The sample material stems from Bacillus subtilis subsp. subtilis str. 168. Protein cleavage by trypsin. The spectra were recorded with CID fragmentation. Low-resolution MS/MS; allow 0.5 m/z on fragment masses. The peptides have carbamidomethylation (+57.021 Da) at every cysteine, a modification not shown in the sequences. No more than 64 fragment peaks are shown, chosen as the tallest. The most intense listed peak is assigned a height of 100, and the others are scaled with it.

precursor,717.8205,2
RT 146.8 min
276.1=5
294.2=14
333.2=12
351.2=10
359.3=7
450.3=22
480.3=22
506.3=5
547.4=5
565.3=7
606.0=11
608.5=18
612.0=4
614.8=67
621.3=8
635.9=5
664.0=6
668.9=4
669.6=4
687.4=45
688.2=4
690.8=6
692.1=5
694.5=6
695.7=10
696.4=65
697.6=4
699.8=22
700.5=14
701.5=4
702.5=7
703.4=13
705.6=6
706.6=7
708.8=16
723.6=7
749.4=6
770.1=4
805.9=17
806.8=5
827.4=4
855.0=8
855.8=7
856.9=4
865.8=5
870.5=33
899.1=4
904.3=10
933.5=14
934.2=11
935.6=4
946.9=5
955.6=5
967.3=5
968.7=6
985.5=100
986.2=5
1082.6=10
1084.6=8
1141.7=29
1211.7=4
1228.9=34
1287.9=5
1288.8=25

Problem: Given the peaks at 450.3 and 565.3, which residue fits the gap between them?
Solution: The gap amounts to 115.0; the matching residue is aspartate (D) at residue mass 115.0.

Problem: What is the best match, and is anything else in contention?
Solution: [Carbamyl]-YSGVDFDQWFK 85%

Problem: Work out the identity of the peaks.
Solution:
b2 or y2	294.2
b3-18	333.2
b3	351.2
b4	450.3
y3	480.3
b5-18	547.4
b5	565.3
y10-18^2+	606.0
y4	608.5
y10^2+	614.8
b6-18	694.5
y5-18	705.6
p-18^2+	708.8
y5	723.6
b7	827.4
y6	870.5
b8	955.6
y7	985.5
y8	1084.6
y9	1141.7
y10-17	1211.7
y10	1228.9
b10	1288.8

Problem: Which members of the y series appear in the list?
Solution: y3, y4, y5, y6, y7, y8, y9 and y10.